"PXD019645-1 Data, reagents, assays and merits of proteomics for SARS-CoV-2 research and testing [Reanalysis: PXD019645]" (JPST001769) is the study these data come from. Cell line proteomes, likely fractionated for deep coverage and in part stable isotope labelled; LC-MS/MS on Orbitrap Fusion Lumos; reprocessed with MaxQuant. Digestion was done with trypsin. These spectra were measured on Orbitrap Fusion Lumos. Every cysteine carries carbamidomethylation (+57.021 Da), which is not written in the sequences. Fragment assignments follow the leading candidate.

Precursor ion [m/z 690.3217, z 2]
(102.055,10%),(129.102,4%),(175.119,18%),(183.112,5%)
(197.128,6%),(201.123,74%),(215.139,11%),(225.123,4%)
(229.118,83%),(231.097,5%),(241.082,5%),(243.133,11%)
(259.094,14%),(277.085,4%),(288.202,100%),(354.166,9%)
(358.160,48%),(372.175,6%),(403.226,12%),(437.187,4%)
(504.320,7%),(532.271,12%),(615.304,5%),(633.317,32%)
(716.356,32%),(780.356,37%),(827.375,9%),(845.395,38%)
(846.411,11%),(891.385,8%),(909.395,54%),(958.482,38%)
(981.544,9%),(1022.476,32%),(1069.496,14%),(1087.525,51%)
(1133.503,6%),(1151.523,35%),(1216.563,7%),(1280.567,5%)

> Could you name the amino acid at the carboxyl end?
Arginine, i.e. R.

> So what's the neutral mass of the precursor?
First m/z − 1.00728, then × 2: 1378.629 Da.

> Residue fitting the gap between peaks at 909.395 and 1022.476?
The difference is 113.081, which corresponds to leucine or isoleucine (L/I), residue mass 113.084.

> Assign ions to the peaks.
175.119 -> y1, 288.202 -> y2, 403.226 -> y3, 532.271 -> y4, 633.317 -> y5, 780.356 -> y6, 909.395 -> y7, 1022.476 -> y8, 1151.523 -> y9, 1280.567 -> y10, 229.118 -> b2, 358.160 -> b3, 615.304 -> y5-H2O, 716.356 -> y6-CH4SO, 845.395 -> y7-CH4SO, 891.385 -> y7-H2O, 958.482 -> y8-CH4SO, 1087.525 -> y9-CH4SO, 1133.503 -> y9-H2O, 1216.563 -> y10-CH4SO, 201.123 -> a2, 215.139 -> EL-CO internal, 225.123 -> EL-H2O internal, 231.097 -> TE internal, 241.082 -> EE-H2O internal, 243.133 -> EL internal, 259.094 -> EE internal, 277.085 -> EM[Oxidation] internal, 354.166 -> EEL-H2O internal, 372.175 -> EEL internal, 102.055 -> Imm-E

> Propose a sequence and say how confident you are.
VEELEM[Oxidation]TEDIR
P(correct): 99%

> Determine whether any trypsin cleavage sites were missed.
There are none.

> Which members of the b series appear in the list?
b2 and b3.